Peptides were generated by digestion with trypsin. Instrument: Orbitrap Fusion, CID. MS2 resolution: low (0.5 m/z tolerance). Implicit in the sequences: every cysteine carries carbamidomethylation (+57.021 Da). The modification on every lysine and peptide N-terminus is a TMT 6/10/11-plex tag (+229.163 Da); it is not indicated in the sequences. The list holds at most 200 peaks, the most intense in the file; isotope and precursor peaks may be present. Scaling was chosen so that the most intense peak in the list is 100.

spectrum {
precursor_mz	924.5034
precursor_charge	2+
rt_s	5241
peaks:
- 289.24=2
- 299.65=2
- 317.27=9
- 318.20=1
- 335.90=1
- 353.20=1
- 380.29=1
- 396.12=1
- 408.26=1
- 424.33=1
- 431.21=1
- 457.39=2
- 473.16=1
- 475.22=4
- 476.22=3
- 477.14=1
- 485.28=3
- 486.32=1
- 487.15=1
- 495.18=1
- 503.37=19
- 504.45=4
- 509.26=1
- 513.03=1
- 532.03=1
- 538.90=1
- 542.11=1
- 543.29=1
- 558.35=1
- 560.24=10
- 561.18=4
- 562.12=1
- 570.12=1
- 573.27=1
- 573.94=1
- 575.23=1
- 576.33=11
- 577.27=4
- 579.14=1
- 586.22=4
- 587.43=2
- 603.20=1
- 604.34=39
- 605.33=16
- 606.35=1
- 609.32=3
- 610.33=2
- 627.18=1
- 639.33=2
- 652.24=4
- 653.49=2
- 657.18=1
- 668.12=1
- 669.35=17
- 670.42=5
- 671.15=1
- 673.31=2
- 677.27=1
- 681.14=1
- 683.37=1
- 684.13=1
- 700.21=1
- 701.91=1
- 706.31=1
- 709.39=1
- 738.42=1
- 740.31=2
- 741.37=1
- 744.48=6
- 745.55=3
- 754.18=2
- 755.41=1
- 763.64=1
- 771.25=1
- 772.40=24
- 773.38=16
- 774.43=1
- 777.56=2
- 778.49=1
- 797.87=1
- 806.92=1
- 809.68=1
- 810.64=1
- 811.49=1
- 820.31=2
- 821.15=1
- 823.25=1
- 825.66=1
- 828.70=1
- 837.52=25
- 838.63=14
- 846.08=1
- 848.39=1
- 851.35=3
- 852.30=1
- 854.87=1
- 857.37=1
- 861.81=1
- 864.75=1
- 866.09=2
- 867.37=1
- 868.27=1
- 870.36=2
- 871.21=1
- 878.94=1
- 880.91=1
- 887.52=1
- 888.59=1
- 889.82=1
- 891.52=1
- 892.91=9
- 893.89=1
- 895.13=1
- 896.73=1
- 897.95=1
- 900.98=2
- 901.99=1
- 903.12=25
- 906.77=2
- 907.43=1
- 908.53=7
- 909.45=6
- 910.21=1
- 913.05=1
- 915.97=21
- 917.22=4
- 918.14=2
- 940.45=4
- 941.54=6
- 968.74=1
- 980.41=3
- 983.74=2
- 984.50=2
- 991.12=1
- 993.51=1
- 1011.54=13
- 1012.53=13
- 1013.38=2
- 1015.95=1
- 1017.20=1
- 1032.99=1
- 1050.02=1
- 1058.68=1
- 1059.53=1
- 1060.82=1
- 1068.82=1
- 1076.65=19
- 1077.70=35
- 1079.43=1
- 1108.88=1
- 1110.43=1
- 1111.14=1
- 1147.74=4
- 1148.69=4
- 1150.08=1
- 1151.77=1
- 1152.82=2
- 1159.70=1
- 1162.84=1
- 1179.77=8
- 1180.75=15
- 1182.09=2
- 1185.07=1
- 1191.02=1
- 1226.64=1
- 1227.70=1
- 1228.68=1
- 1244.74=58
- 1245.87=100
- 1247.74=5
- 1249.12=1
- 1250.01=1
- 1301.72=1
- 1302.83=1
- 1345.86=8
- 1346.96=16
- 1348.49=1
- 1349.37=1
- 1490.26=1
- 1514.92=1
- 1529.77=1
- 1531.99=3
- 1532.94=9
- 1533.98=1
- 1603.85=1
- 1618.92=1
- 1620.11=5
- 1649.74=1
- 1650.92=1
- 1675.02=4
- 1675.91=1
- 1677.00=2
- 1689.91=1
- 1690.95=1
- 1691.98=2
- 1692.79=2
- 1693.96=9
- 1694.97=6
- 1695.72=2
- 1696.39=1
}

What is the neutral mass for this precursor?
1846.992 Da = 2 × (m/z − 1.00728).

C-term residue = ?
That is arginine (R).

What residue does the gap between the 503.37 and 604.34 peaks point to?
The peaks are 100.97 apart, matching threonine (T) with residue mass 101.05.

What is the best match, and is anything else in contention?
{"SWTPAPAAPAPPSAAAR": 0.99}

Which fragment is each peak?
y3 or b1 (317.27), b2-H2O (485.28), b2-H2O 13C (486.32), b2 (503.37), b2 13C (504.45), a3 (576.33), b3 (604.34), b3 13C (605.33), y7 (669.35), y7 13C (670.42), a5 (744.48), b5 (772.40), y9 (837.52), y9 13C (838.63), y10 (908.53), b7 (940.45), b8 (1011.54), y12 (1076.65), y13 (1147.74), b10 (1179.77), y14 (1244.74), y15 (1345.86)

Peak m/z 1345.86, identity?
At m/z 1345.86: y15, corresponding to the last 15 residues (TPAPAAPAPPSAAAR), charge 1+.

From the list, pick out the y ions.
y7, y9, y10, y12, y13, y14 and y15.

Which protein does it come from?
U3 small nucleolar RNA-associated protein 6 (PAPYR_1408, A0ABQ8USW3), residues 895 to 911.

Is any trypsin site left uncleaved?
No site was missed.